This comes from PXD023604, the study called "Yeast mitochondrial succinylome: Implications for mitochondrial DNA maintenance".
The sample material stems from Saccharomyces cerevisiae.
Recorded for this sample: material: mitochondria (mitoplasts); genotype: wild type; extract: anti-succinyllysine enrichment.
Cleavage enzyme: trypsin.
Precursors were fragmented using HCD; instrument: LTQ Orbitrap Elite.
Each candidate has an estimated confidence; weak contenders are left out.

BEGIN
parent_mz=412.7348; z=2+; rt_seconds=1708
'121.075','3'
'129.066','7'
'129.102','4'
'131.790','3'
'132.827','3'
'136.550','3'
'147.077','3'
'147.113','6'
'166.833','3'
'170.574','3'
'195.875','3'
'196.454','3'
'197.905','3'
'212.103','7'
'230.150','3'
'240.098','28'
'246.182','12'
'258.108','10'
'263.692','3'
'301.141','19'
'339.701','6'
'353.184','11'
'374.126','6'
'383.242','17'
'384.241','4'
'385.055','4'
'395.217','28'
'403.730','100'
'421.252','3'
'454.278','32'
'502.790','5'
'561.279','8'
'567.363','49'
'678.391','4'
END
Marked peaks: 147.11 [y1], 246.18 [y2], 383.24 [y3], 454.28 [y4], 567.36 [y5], 258.11 [b2], 129.10 [y1-18], 678.39 [y6-17], 339.70 [y6-17(2+)], 240.10 [b2-18], 353.18 [b3-18], 561.28 [b5-18], 403.73 [precursor-18(2+)]
Likeliest peptide: EQLAHVK
Match confidence: very strong
Precursor mass error: -0.2 ppm | Matched intensity: 71% | Bond coverage: 5 of 6 | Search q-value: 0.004 | From protein: F(1)-ATPase inhibitor STF1, mitochondrial (STF1, P01098) | Protein positions: 58-64 | Organism: Saccharomyces cerevisiae | Precursor neutral mass: 823.455 Da | Order taken from the database: E1-Q2